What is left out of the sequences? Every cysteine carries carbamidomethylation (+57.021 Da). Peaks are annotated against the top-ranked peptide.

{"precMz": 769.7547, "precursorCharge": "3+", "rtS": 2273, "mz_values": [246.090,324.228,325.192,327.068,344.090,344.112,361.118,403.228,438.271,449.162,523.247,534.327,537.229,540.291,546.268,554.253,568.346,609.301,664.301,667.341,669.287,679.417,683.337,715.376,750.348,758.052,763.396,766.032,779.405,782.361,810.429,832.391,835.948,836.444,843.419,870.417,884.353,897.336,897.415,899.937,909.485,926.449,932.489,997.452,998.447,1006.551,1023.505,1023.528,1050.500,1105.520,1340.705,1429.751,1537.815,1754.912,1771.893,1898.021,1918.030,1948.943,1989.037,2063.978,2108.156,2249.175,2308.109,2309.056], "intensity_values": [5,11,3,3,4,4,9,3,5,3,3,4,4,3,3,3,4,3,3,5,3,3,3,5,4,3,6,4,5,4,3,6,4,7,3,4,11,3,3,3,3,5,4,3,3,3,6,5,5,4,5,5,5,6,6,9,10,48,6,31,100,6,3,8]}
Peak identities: 403.228 y3 +VER, 540.291 y4 +H, 832.391 y6 +YE, 609.301 y10²⁺, 1429.751 y12 +LV, 715.376 y12²⁺, 779.405 y13²⁺ +Q, 835.948 y14²⁺ +L, 1898.021 y16 +IN, 2108.156 y18 +PL, 324.228 int(PLI), 438.271 int(PLIN), 679.417 int(PLINLQ), 836.444 y14²⁺+i
ID: AQPLINLQLVNASLYEHVER
Est. probability: 0.90
Calculated monoisotopic mass: 2306.2383 Da; Error: +1.7 ppm; Share of listed intensity explained: 36%; Cleavages seen: 9 of 19; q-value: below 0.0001; Source protein: Pleckstrin homology domain-containing family M member 1 (Plekhm1, Q7TSI1); Protein positions: 913-932; Taxon: Mus musculus; Neutral mass: 2306.242 Da; Residues the ladder does not order: A1-Q2, P3-L4, I5-N6, L9-V10, N11-L14, Y15-E16, V18-R20

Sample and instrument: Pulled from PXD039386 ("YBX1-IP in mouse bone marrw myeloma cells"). Sample origin: Mus musculus. Conditions of this sample: material: bone marrow myeloma cells; treatment: immunoprecipitation with anti-YBX1 antibody; extract: YBX1 immunoprecipitate, in-gel trypsin digest. For digestion, trypsin was used. Measured on Q Exactive HF (CID).